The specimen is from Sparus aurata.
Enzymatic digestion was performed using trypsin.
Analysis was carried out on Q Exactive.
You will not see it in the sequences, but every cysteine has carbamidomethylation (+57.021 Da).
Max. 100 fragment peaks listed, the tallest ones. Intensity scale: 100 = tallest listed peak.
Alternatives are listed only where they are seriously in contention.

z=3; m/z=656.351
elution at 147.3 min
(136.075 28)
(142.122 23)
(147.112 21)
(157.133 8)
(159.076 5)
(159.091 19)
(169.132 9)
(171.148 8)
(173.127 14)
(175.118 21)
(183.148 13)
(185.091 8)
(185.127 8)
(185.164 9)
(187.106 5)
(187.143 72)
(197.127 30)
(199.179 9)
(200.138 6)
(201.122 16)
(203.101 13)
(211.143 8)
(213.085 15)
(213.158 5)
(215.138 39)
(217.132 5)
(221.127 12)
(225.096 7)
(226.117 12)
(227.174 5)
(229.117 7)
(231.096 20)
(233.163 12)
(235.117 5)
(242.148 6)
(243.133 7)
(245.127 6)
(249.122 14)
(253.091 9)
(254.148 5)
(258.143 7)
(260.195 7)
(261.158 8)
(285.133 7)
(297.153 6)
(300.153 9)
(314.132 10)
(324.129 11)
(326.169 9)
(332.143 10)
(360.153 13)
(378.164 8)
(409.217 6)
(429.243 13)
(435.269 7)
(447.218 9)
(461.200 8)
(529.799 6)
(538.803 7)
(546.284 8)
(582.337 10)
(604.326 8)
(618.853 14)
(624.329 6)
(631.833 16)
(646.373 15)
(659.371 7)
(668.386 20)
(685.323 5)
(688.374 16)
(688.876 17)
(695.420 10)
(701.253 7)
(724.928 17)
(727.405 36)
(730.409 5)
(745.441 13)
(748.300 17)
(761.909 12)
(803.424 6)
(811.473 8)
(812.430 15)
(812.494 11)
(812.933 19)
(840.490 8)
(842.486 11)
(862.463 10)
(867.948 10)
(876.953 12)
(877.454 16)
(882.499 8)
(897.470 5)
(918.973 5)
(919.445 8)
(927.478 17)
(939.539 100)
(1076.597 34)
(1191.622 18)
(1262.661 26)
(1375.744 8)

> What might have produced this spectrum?
ITETFIADHPFLFFIR
Confidence in the match: 0.99
Other possibilities: none found

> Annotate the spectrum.
y7 = 939.539, a2 = 187.143, b2 = 215.138, y8 = 1076.597, b2-H2O = 197.127, y10 = 1262.661, y1 = 175.118, y13²⁺+i = 812.933, y9 = 1191.622, y15²⁺ = 927.478, y11²⁺+i = 688.876, y14²⁺+i = 877.454, y11²⁺ = 688.374, y10²⁺ = 631.833, y13²⁺ = 812.430, int. ETF-H2O = 360.153, y14²⁺ = 876.953, y12²⁺ = 761.909, int. ADH = 324.129, y6 = 842.486, y4 = 582.337, int. TET = 332.143, y5 = 695.420, y14-H2O²⁺ = 867.948, int. TET-H2O = 314.132, int. IAD = 300.153, int. FIAD = 447.218, b3-H2O = 326.169, y11 = 1375.744, int. ETF = 378.164, y8²⁺ = 538.803, y3 = 435.269, y13-H2O²⁺ = 803.424

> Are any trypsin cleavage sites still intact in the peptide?
Missed cleavages: none.

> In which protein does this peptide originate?
Serpin B6 (LOC115569722, A0A671Z2S3), residues 414 to 429.

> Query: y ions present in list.
y1, y3, y4, y5, y6, y7, y8, y9, y10, y11, y12, y13, y14 and y15.